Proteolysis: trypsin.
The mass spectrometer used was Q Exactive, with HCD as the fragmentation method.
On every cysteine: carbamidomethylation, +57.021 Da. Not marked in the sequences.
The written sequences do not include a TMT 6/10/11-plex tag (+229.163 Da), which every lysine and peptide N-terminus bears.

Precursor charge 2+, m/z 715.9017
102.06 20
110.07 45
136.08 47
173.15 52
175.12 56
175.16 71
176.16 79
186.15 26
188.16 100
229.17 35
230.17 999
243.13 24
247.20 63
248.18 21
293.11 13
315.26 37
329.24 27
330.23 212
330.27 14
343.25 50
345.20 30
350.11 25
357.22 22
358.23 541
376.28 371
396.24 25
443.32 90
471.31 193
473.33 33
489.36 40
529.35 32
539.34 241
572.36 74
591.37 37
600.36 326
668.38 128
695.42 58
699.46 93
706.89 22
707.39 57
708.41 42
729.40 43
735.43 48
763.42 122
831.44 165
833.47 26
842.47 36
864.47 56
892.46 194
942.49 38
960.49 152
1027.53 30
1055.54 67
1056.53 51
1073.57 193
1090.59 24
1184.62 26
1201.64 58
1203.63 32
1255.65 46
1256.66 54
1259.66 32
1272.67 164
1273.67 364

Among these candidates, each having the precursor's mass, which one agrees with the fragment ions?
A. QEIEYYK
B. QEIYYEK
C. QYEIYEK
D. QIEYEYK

D
b and y ion matches: 9 for A, 8 for B, 6 for C and 11 for D.

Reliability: 0.99
Fragment ions:
ion	m/z
imm. E	102.06
imm. Y	136.08
cleaved tag	230.17
int. IE	243.13
int. EY	293.11
a1	330.23
b1	358.23
y1	376.28
a2	443.32
b2	471.31
y2	539.34
a3	572.36
b3	600.36
y3	668.38
precursor-H2O++	706.89
precursor-NH3++	707.39
b4	763.42
y4	831.44
a5	864.47
b5	892.46
y5	960.49
y6	1073.57